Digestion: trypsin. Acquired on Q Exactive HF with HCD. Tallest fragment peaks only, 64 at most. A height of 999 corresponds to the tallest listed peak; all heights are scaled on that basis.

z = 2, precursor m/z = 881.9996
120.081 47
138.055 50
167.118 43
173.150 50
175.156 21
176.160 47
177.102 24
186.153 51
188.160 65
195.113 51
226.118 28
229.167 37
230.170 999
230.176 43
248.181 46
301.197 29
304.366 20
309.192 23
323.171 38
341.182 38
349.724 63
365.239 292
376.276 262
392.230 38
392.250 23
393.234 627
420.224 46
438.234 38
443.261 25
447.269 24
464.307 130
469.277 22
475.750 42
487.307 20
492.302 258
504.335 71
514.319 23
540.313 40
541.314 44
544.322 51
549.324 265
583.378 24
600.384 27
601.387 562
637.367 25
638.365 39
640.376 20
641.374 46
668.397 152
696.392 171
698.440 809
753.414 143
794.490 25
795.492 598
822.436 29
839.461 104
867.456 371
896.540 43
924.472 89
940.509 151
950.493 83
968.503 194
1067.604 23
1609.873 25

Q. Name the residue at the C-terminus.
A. K, that is, lysine.

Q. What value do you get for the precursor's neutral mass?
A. The m/z less the proton mass (1.00728), all multiplied by 2, is 1761.985 Da.

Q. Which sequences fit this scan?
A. (+229.16)-YVGFGNTPPPQK(+229.16)
Match probability: 0.99

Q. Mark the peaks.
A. y1+ at 376.276, y2+ at 504.335, y3+ at 601.387, y4+ at 698.440, y5+ at 795.492, y6+ at 896.540, y8+ at 1067.604, b1+ at 393.234, b2+ at 492.302, b3+ at 549.324, b4+ at 696.392, b5+ at 753.414, b6+ at 867.456, b7+ at 968.503, y2-NH3+ at 487.307, y3-H2O+ at 583.378, b7-H2O+ at 950.493, a1+ at 365.239, a2+ at 464.307, a4+ at 668.397, a6+ at 839.461, a7+ at 940.509, int. PP-CO at 167.118, int. PP at 195.113, int. PQ at 226.118, int. PPQ at 323.171, int. PPPQ at 420.224, F immonium at 120.081, cleaved tag at 230.170

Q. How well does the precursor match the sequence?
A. From the calculated m/z, 881.9983, an error of +1.5 ppm follows.

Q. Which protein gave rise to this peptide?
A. ADP-ribosylation factor GTPase-activating protein 1 (ARFGAP1, Q8N6T3), residues 183 to 194.

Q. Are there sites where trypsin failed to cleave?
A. It has none.

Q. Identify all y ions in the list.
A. y1, y2, y3, y4, y5, y6 and y8.